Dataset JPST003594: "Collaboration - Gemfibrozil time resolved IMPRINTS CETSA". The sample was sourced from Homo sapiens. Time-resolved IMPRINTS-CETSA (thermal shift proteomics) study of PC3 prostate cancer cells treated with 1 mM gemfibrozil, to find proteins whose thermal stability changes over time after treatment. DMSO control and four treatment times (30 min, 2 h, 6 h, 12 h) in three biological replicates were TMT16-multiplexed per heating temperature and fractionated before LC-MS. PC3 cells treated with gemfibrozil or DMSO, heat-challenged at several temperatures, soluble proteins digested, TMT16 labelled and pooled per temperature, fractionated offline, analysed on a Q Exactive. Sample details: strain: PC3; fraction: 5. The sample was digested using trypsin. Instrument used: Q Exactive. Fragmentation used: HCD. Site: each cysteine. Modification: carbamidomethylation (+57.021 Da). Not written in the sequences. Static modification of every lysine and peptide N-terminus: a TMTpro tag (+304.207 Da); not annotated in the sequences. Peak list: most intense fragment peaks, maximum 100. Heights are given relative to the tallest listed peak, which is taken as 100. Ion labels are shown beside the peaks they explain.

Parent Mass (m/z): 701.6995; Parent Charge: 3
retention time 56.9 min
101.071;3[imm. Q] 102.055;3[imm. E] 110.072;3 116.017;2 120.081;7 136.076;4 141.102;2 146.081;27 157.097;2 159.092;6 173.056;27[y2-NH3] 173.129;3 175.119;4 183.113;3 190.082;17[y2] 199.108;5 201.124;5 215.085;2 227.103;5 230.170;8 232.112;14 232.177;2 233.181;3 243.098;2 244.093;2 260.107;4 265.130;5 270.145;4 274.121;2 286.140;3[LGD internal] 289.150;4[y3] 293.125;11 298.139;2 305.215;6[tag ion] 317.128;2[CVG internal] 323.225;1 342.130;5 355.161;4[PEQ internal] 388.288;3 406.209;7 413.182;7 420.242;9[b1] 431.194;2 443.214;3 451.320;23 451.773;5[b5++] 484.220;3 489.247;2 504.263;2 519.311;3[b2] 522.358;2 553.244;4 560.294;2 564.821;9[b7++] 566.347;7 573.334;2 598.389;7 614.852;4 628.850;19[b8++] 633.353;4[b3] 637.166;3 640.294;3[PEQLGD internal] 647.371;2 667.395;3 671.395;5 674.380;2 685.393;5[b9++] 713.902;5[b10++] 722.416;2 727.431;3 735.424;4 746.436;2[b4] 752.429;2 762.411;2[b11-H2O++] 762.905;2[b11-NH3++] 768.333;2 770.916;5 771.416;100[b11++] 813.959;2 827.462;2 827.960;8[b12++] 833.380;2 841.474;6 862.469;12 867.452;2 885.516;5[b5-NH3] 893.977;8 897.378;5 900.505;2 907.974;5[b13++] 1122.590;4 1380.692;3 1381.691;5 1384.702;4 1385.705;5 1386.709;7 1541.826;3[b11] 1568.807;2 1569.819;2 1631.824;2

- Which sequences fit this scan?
    DVNLRPEQLGDICVGN: secure, 99%

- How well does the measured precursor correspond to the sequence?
  Taking 701.6990 as the calculated m/z, the error equals +0.7 ppm.